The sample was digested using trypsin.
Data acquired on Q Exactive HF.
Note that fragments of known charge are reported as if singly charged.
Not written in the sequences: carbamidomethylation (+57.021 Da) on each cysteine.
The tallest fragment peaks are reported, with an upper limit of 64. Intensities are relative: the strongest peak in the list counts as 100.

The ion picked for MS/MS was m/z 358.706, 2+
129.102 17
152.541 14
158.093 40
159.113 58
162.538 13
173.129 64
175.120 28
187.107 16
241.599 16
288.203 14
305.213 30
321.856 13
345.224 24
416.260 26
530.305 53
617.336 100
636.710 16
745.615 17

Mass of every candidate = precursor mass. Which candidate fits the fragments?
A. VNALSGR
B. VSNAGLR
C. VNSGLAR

B

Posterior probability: 0.99
Fragment annotation:
| m/z | ion |
|---|---|
| 175.120 | y1 |
| 288.203 | y2 |
| 345.224 | y3 |
| 416.260 | y4 |
| 530.305 | y5 |
| 617.336 | y6 |
| 187.107 | b2 |
| 158.093 | y1-NH3 |
| 159.113 | a2 |